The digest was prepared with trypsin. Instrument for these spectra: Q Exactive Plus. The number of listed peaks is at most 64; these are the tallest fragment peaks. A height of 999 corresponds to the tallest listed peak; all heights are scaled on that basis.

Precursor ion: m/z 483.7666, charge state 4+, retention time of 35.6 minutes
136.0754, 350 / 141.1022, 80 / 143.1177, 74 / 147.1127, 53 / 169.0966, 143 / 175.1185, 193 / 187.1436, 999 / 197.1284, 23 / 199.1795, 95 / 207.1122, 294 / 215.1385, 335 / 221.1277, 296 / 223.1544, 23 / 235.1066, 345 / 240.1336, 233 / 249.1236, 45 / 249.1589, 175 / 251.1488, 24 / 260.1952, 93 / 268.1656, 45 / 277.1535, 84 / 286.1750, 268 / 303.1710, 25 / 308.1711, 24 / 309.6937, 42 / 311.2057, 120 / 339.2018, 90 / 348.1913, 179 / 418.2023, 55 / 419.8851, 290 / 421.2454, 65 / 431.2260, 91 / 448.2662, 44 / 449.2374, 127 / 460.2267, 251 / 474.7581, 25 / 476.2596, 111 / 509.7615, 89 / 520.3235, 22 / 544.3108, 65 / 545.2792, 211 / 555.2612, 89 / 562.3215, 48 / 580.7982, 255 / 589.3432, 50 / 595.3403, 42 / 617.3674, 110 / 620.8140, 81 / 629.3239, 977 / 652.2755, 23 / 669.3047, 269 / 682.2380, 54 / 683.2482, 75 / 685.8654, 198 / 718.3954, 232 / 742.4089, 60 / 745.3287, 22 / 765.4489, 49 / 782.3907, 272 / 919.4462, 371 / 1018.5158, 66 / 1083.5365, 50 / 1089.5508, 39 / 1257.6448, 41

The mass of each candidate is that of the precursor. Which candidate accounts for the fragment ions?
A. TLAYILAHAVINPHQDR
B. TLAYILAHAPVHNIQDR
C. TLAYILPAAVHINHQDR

C - TLAYILPAAVHINHQDR.

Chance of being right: 0.99
Ions assigned: 136.0754 (Imm-Y) | 141.1022 (PA-CO internal) | 169.0966 (PA internal) | 175.1185 (y1) | 187.1436 (a2) | 197.1284 (b2-H2O) | 207.1122 (AY-CO internal) | 215.1385 (b2) | 223.1544 (HI-CO internal) | 235.1066 (AY internal) | 240.1336 (PAA internal) | 249.1589 (YI-CO internal) | 251.1488 (HI internal) | 268.1656 (b3-H2O) | 277.1535 (YI internal) | 286.1750 (b3) | 308.1711 (AVH internal) | 339.2018 (PAAV internal) | 348.1913 (LAY internal) | 418.2023 (y3) | 419.8851 (y11^3+) | 421.2454 (a4) | 431.2260 (b4-H2O) | 449.2374 (b4) | 460.2267 (y7^2+) | 476.2596 (PAAVH internal) | 509.7615 (y8^2+) | 544.3108 (b5-H2O) | 545.2792 (y9^2+) | 555.2612 (y4) | 562.3215 (b5) | 580.7982 (y10^2+) | 589.3432 (PAAVHI internal) | 620.8140 (y11-NH3^2+) | 629.3239 (y11^2+) | 652.2755 (y5-NH3) | 669.3047 (y5) | 685.8654 (y12^2+) | 742.4089 (y13^2+) | 782.3907 (y6) | 919.4462 (y7) | 1018.5158 (y8) | 1089.5508 (y9) | 1257.6448 (y11)